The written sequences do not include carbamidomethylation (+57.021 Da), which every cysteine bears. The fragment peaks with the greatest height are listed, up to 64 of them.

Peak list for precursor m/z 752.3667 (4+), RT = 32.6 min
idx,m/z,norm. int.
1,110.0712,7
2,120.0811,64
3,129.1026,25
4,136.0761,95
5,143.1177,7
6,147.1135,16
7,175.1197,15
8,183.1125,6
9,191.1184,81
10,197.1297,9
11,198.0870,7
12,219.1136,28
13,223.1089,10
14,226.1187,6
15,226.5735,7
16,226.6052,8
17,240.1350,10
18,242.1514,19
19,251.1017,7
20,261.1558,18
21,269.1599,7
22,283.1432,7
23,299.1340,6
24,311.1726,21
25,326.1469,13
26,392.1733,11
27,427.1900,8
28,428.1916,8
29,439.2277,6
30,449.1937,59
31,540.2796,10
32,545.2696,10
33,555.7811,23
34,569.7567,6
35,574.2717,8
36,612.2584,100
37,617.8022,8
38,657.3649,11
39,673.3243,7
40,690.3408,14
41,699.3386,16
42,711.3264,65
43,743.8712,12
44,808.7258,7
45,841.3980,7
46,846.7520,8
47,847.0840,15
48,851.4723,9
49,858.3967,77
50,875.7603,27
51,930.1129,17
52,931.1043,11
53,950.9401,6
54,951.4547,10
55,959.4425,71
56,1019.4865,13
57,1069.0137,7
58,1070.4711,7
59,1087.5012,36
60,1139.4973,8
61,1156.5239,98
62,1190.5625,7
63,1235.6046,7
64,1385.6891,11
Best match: AFYSNSSLVHLQAGHCPHDEVPEAVNK
Certainty: very likely
PTMs: only the fixed ones | Error: +9.5 ppm | Intensity explained: 34% | Precursor neutral mass: 3005.438 Da | Stretches of unproven order: A1-F2, S6-L8, L11-C16, P17-V21, P22-V25
Fragment ions: H immonium = 110.0712; F immonium = 120.0811; y_1-H2O = 129.1026; Y immonium = 136.0761; y_1 = 147.1135; a_2 = 191.1184; b_2 = 219.1136; y_2 = 261.1558; y_11++ = 617.8022; y_6 = 657.3649; y_22+++ = 808.7258; y_23+++ = 846.7520; y_23+++ M+1 = 847.0840; y_24+++ = 875.7603; y_25+++ = 930.1129; y_17++ = 950.9401; b_9-H2O = 951.4547; y_18++ = 1019.4865; y_19++ = 1069.0137

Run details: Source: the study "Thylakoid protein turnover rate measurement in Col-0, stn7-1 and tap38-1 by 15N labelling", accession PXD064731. The origin of the sample is Arabidopsis thaliana. Experimental condition: strain: Col-0; genotype: wild type; treatment: 15N metabolic labelling. Cleaved with trypsin. Run on Orbitrap Exploris 240, fragmented with HCD.